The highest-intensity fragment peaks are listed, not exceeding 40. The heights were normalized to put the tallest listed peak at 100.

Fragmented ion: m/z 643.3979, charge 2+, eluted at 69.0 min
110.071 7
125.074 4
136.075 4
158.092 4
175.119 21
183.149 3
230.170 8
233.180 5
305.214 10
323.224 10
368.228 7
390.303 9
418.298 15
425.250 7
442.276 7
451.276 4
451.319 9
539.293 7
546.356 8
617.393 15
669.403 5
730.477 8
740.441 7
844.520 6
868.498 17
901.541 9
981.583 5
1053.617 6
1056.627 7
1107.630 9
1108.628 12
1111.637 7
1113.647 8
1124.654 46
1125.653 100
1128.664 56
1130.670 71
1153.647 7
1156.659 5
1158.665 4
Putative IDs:
1. (+304.21)-IQALNGPLR (0.99)
Precursor mass error: -2.0 ppm; Species: Homo sapiens; Neutral mass: 1284.781 Da; Order taken from the database: P7-L8
Fragment matches: 158.092 -> y1-NH3, 175.119 -> y1, 305.214 -> tag ion, 368.228 -> y3-NH3, 390.303 -> a1, 418.298 -> b1, 425.250 -> y4-NH3, 442.276 -> y4, 539.293 -> y5-NH3, 546.356 -> b2, 617.393 -> b3, 669.403 -> y6, 730.477 -> b4, 740.441 -> y7, 844.520 -> b5, 868.498 -> y8, 901.541 -> b6

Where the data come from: The sample analysed here came from Homo sapiens. The peptides come from proteins digested with trypsin. Acquisition details: instrument Orbitrap Exploris 480, fragmentation HCD.